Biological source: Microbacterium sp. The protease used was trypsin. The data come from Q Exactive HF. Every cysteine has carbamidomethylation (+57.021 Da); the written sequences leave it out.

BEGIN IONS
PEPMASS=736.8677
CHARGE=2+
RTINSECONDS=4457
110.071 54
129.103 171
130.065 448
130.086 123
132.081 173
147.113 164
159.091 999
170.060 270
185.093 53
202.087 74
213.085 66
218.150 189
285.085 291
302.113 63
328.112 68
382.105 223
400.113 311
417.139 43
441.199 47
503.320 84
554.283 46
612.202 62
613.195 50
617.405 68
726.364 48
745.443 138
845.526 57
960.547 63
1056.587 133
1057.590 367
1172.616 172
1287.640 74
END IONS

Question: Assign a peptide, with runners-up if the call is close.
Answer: WDDPDVEITAIAK
Estimated probability: 0.99
Other candidates: -

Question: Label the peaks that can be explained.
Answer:
* 147.113 = y1
* 218.150 = y2
* 503.320 = y5
* 745.443 = y7
* 1056.587 = y10
* 302.113 = b2
* 417.139 = b3
* 129.103 = y1-H2O
* 130.086 = y1-NH3
* 328.112 = DDP internal
* 441.199 = PDVE internal
* 554.283 = PDVEI internal
* 159.091 = immonium W